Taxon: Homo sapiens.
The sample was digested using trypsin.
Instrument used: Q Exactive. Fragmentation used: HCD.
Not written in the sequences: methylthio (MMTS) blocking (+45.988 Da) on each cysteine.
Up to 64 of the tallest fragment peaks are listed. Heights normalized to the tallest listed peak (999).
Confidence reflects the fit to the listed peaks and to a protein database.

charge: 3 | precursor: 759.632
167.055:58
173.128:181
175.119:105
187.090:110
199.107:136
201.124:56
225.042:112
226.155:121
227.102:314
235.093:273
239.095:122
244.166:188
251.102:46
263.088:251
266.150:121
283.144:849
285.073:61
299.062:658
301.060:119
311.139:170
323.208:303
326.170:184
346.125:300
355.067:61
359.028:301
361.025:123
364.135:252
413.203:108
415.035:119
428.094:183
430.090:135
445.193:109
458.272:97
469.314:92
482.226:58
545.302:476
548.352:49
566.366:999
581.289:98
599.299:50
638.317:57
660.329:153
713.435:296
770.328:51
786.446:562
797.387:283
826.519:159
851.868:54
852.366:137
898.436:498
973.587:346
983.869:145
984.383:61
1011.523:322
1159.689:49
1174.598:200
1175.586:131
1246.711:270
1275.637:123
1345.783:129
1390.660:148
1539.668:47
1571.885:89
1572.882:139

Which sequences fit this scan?
FYCDYCDTYLTHDSPSVR (0.99)

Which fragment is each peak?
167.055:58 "?"
173.128:181 "?"
175.119:105 "y1"
187.090:110 "?"
199.107:136 "?"
201.124:56 "?"
225.042:112 "?"
226.155:121 "?"
227.102:314 "?"
235.093:273 "?"
239.095:122 "?"
244.166:188 "?"
251.102:46 "?"
263.088:251 "?"
266.150:121 "?"
283.144:849 "a2"
285.073:61 "?"
299.062:658 "?"
301.060:119 "?"
311.139:170 "b2"
323.208:303 "?"
326.170:184 "?"
346.125:300 "?"
355.067:61 "?"
359.028:301 "?"
361.025:123 "?"
364.135:252 "?"
413.203:108 "?"
415.035:119 "?"
428.094:183 "int(YCD)"
430.090:135 "?"
445.193:109 "?"
458.272:97 "y4"
469.314:92 "?"
482.226:58 "?"
545.302:476 "y5"
548.352:49 "?"
566.366:999 "?"
581.289:98 "?"
599.299:50 "?"
638.317:57 "y11²⁺"
660.329:153 "y6"
713.435:296 "?"
770.328:51 "y13²⁺"
786.446:562 "?"
797.387:283 "y7"
826.519:159 "?"
851.868:54 "y14²⁺"
852.366:137 "?"
898.436:498 "y8"
973.587:346 "?"
983.869:145 "y16²⁺"
984.383:61 "?"
1011.523:322 "y9"
1159.689:49 "?"
1174.598:200 "y10"
1175.586:131 "?"
1246.711:270 "?"
1275.637:123 "y11"
1345.783:129 "?"
1390.660:148 "y12"
1539.668:47 "y13"
1571.885:89 "?"
1572.882:139 "?"

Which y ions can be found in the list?
y1, y4, y5, y6, y7, y8, y9, y10, y11, y12, y13, y14 and y16.